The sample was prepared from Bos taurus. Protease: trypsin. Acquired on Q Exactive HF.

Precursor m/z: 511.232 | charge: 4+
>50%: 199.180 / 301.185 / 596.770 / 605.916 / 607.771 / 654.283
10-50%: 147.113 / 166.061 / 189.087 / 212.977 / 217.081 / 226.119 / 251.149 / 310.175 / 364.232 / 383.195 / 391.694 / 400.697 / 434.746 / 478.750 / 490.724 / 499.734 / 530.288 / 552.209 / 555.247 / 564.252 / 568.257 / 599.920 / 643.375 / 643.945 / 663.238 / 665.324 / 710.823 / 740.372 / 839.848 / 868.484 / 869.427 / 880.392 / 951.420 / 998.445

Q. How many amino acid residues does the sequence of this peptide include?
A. The peptide has 16 residues.

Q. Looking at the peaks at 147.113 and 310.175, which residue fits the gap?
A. The distance between the peaks is 163.062, which fits the residue mass of tyrosine (Y), 163.063.

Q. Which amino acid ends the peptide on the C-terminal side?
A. K, that is, lysine.

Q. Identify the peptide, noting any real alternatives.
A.
- IIHEDGYSEEEC(+71.04)KQYK | strong

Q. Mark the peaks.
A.
| m/z | ion |
|---|---|
| 147.113 | y(1) |
| 310.175 | y(2) |
| 740.372 | y(5) |
| 869.427 | y(6) |
| 998.445 | y(7) |
| 499.734 | y(7)²⁺ |
| 564.252 | y(8)²⁺ |
| 607.771 | y(9)²⁺ |
| 839.848 | y(13)²⁺ |
| 605.916 | y(14)³⁺ |
| 364.232 | b(3) |
| 665.324 | b(6) |
| 490.724 | y(7)-H2O²⁺ |
| 555.247 | y(8)-H2O²⁺ |
| 199.180 | a(2) |
Likely also present: M(+15.99)ADSGGQPQLTQPGK, charge 3, m/z 510.91; its peaks: y(3) 301.185, y(5) 530.288, y(6) 643.375, b(7) 663.238, y(8) 868.484